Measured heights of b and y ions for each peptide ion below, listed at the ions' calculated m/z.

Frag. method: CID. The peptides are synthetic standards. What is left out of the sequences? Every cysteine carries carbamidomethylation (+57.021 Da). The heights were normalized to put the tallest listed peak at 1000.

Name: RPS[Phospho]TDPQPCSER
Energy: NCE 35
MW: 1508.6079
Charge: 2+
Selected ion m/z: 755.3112
m/z|height|label
1335.504|20|b11
1256.461|350|y10
1089.463|30|y9
988.415|30|y8
873.388|1000|y7
862.345|50|b7
668.255|20|b11^2
648.277|120|y5
637.234|400|b5
551.224|10|y4
522.207|30|b4
254.161|290|b2

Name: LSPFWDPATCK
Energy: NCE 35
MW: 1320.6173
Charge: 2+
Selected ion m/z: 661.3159
m/z|height|label
1121.508|30|y9
877.387|40|y7
746.351|20|b6
691.308|40|y6
631.324|30|b5
604.774|30|y10^2
576.281|50|y5
561.258|1000|y9^2

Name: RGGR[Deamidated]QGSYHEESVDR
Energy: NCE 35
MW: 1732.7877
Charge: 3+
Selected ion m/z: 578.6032
m/z|height|label
1178.507|40|y10
1121.486|10|y9
1034.454|50|y8
1000.471|30|b9
871.390|280|y7
863.412|390|b8
789.351|70|y14^2
780.345|830|b14^2
760.840|20|y13^2
734.332|1000|y6
722.832|20|b13^2
700.349|170|b7
673.298|80|b12^2
653.787|70|y11^2
629.782|170|b11^2
613.316|60|b6
605.289|520|y5
589.757|60|y10^2
561.247|100|y9^2
556.295|170|b5
517.731|140|y8^2
500.739|480|b9^2
476.246|330|y4
436.199|740|y7^2
428.236|40|b4
389.214|50|y3
350.678|20|b7^2
307.162|10|b6^2
290.146|40|y2
271.151|10|b3
175.119|170|y1

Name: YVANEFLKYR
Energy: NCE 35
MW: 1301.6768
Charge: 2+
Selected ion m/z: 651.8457
m/z|height|label
1128.572|60|b9
1040.552|460|y8
969.515|190|y7
965.509|20|b8
855.472|150|y6
837.414|30|b7
726.430|280|y5
724.330|30|b6
579.361|170|y4
577.262|50|b5
570.314|200|y9^2
520.780|1000|y8^2
485.261|130|y7^2
466.277|150|y3
448.219|40|b4
428.240|20|y6^2
363.719|10|y5^2
338.182|170|y2
334.176|40|b3
263.139|130|b2

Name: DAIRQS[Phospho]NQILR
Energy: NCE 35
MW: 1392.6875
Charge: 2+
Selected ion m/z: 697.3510
m/z|height|label
1219.583|60|b10
1106.499|50|b9
993.415|40|b8
865.356|10|b7
810.387|30|y6
643.389|210|y5
639.838|1000|y10^2
604.319|130|y9^2
584.315|60|b5
547.777|70|y8^2
529.346|40|y4
456.257|70|b4
401.287|60|y3
288.203|50|y2

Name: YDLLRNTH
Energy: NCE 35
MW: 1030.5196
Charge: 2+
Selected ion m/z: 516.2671
m/z|height|label
876.457|400|b7
868.464|40|y7
775.410|70|b6
753.437|180|y6
661.367|70|b5
640.353|200|y5
527.268|180|y4
505.266|60|b4
438.732|50|b7^2
434.735|140|y7^2
392.182|110|b3
388.208|40|b6^2
377.222|1000|y6^2
371.167|40|y3
320.680|10|y5^2
279.098|120|b2
257.124|40|y2
156.077|160|y1

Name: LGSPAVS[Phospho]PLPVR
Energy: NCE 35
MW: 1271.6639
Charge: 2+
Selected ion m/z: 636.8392
m/z|height|label
1098.559|20|b11
1015.534|50|y9
918.481|40|y8
902.438|30|b9
847.444|80|y7
748.375|230|y6
581.377|180|y5
580.297|40|y11^2
551.786|200|y10^2
525.303|80|b6
508.270|1000|y9^2
484.324|10|y4
459.744|240|y8^2
426.235|30|b5
424.225|20|y7^2
371.240|180|y3
355.198|10|b4
258.145|20|b3

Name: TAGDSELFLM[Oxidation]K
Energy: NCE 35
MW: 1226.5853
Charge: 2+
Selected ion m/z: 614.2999
m/z|height|label
1126.545|10|y10
1081.487|120|b10
1055.508|1000|y9
998.486|90|y8
934.452|80|b9
883.459|410|y7
821.368|140|b8
796.427|220|y6
674.299|190|b7
667.385|330|y5
563.776|190|y10^2
561.215|100|b6
554.301|630|y4
528.258|220|y9^2
442.233|40|y7^2
432.173|50|b5
407.232|320|y3
345.140|170|b4
294.148|180|y2
230.114|50|b3
173.092|20|b2